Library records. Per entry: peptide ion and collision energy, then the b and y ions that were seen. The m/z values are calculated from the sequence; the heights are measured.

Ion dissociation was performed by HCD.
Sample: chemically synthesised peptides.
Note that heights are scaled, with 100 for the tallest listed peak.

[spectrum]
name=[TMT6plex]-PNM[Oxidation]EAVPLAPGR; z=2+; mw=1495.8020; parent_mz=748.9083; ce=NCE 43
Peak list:
- 175.119 | 85 y1
- 232.140 | 7 y2
- 327.223 | 3 b1
- 329.193 | 98 y3
- 400.230 | 39 y4
- 441.266 | 47 b2
- 588.301 | 3 b3
- 610.367 | 100 y6
- 709.436 | 25 y7
- 780.473 | 53 y8
- 788.381 | 20 b5
- 887.449 | 19 b6
- 909.515 | 24 y9

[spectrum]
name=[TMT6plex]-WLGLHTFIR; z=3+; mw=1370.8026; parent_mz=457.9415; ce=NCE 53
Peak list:
- 175.119 | 64 y1
- 288.203 | 9 y2
- 416.250 | 100 b1
- 435.271 | 14 y3
- 529.334 | 40 b2
- 536.319 | 16 y4
- 586.355 | 48 b3
- 673.378 | 3 y5
- 699.439 | 4 b4

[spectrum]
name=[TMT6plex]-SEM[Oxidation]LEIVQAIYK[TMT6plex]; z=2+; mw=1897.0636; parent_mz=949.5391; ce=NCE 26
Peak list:
- 317.202 | 15 b1
- 376.276 | 68 y1
- 446.245 | 33 b2
- 539.339 | 100 y2
- 593.280 | 18 b3
- 652.423 | 40 y3
- 706.364 | 21 b4
- 723.460 | 42 y4
- 835.407 | 49 b5
- 851.519 | 65 y5
- 950.587 | 63 y6
- 1047.559 | 49 b7
- 1063.671 | 42 y7
- 1175.618 | 29 b8
- 1192.714 | 22 y8
- 1246.655 | 32 b9
- 1305.798 | 14 y9
- 1359.739 | 46 b10
- 1452.833 | 12 y10
- 1522.802 | 19 b11

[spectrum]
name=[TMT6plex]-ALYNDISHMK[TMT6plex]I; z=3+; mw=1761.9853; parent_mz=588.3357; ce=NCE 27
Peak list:
- 132.102 | 4 y1
- 379.233 | 81 y4++
- 414.291 | 17 b2
- 422.749 | 63 y5++
- 479.291 | 58 y6++
- 489.360 | 83 y2
- 536.805 | 6 y7++
- 572.303 | 72 b8++
- 577.355 | 10 b3
- 620.400 | 94 y3
- 637.824 | 47 b9++
- 691.398 | 9 b4
- 757.459 | 38 y4
- 806.425 | 100 b5
- 844.491 | 42 y5
- 919.509 | 27 b6
- 1006.541 | 41 b7

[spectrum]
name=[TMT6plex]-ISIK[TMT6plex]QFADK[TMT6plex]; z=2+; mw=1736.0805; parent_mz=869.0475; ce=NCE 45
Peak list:
- 343.254 | 59 b1
- 376.276 | 95 y1
- 430.286 | 100 b2
- 450.818 | 3 b4++
- 491.303 | 15 y2
- 514.847 | 2 b5++
- 543.370 | 27 b3
- 562.340 | 17 y3
- 588.381 | 2 b6++
- 697.924 | 1 y8++
- 709.408 | 14 y4
- 837.467 | 10 y5
- 900.628 | 26 b4
- 1028.687 | 16 b5
- 1175.755 | 6 b6
- 1194.725 | 4 y6
- 1246.792 | 2 b7
- 1361.819 | 6 b8
- 1394.841 | 3 y8

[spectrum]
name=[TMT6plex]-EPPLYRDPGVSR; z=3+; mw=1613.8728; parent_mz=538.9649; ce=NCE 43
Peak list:
- 175.119 | 21 y1
- 258.150 | 2 y5++
- 262.151 | 3 y2
- 359.213 | 46 b1
- 361.219 | 2 y3
- 418.241 | 5 y4
- 456.266 | 28 b2
- 475.246 | 1 y8++
- 493.287 | 5 b6++
- 515.294 | 100 y5
- 550.801 | 16 b7++
- 553.318 | 1 b3
- 580.315 | 2 y10++
- 627.838 | 7 b9++
- 628.841 | 13 y11++
- 630.321 | 2 y6
- 666.402 | 13 b4
- 677.372 | 1 b10++
- 829.466 | 2 b5
- 1100.594 | 2 b7

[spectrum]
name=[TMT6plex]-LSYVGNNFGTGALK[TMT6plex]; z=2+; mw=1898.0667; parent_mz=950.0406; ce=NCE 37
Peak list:
- 343.254 | 72 b1
- 376.276 | 100 y1
- 430.286 | 90 b2
- 489.360 | 48 y2
- 560.397 | 21 y3
- 593.350 | 96 b3
- 617.418 | 42 y4
- 692.418 | 55 b4
- 718.466 | 22 y5
- 749.440 | 23 b5
- 775.488 | 52 y6
- 863.482 | 26 b6
- 922.556 | 25 y7
- 977.525 | 32 b7
- 1036.599 | 14 y8
- 1124.594 | 12 b8
- 1150.642 | 8 y9
- 1181.615 | 9 b9
- 1207.663 | 36 y10
- 1282.663 | 7 b10
- 1306.732 | 12 y11
- 1339.684 | 7 b11
- 1410.721 | 11 b12
- 1469.795 | 5 y12
- 1523.806 | 5 b13
- 1556.827 | 10 y13

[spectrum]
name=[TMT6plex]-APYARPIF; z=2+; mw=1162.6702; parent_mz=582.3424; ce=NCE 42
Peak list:
- 166.086 | 4 y1
- 279.170 | 9 y2
- 301.207 | 100 b1
- 376.223 | 17 y3
- 394.734 | 38 b5++
- 398.260 | 11 b2
- 499.803 | 3 b7++
- 532.324 | 5 y4
- 561.323 | 63 b3
- 603.361 | 11 y5
- 632.361 | 39 b4
- 766.425 | 9 y6
- 863.477 | 65 y7

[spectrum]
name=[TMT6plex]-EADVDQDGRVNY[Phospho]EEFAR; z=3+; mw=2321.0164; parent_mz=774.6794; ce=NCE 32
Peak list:
- 175.119 | 21 y1
- 246.156 | 7 y2
- 359.213 | 8 b1
- 393.224 | 15 y3
- 430.250 | 3 b2
- 522.267 | 7 y4
- 545.277 | 27 b3
- 554.229 | 1 y8++
- 608.294 | 14 b9++
- 632.280 | 2 y9++
- 644.345 | 9 b4
- 651.310 | 3 y5
- 657.828 | 4 b10++
- 660.790 | 100 y10++
- 714.849 | 5 b11++
- 718.304 | 3 y11++
- 759.372 | 41 b5
- 782.333 | 14 y12++
- 836.364 | 3 b12++
- 839.846 | 2 y13++
- 887.431 | 4 b6
- 889.381 | 16 y14++
- 894.339 | 3 y6
- 900.886 | 8 b13++
- 946.894 | 2 y15++
- 965.407 | 15 b14++
- 982.413 | 4 y16++
- 1002.458 | 28 b7
- 1008.382 | 8 y7
- 1038.941 | 8 b15++
- 1059.479 | 1 b8
- 1074.460 | 7 b16++
- 1107.451 | 5 y8

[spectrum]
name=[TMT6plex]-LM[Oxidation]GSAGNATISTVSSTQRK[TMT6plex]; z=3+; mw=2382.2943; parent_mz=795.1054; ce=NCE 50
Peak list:
- 330.721 | 5 y3++
- 343.254 | 99 b1
- 376.276 | 100 y1
- 381.245 | 4 y4++
- 424.761 | 4 y5++
- 468.277 | 7 y6++
- 490.290 | 19 b2
- 517.811 | 6 y7++
- 532.377 | 9 y2
- 547.311 | 12 b3
- 568.335 | 7 y8++
- 611.851 | 5 y9++
- 634.343 | 24 b4
- 660.435 | 7 y3
- 668.393 | 4 y10++
- 705.380 | 21 b5
- 762.402 | 30 b6
- 811.457 | 5 y13++
- 848.515 | 9 y5
- 876.445 | 28 b7
- 935.547 | 26 y6
- 947.482 | 10 b8
- 1034.616 | 15 y7
- 1048.529 | 5 b9
- 1135.663 | 16 y8
- 1222.695 | 41 y9
- 1335.779 | 11 y10
- 1436.827 | 9 y11
- 1507.864 | 4 y12

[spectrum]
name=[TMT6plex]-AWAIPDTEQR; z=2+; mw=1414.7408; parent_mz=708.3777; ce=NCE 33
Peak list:
- 175.119 | 25 y1
- 301.207 | 46 b1
- 303.178 | 58 y2
- 432.220 | 3 y3
- 487.287 | 36 b2
- 533.268 | 97 y4
- 558.324 | 75 b3
- 671.408 | 100 b4
- 745.348 | 48 y6
- 858.432 | 13 y7
- 883.488 | 54 b6
- 929.469 | 25 y8
- 984.535 | 5 b7
- 1113.578 | 17 b8
- 1115.548 | 38 y9
- 1241.636 | 6 b9

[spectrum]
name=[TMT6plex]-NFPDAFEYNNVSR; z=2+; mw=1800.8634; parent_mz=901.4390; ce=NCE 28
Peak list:
- 175.119 | 21 y1
- 262.151 | 7 y2
- 344.213 | 59 b1
- 491.282 | 100 b2
- 703.361 | 90 b4
- 729.836 | 8 y12++
- 752.369 | 28 y6
- 774.398 | 15 b5
- 881.411 | 8 y7
- 921.467 | 16 b6
- 1028.480 | 8 y8
- 1050.509 | 34 b7
- 1099.517 | 92 y9
- 1214.544 | 9 y10
- 1311.596 | 91 y11
- 1458.665 | 28 y12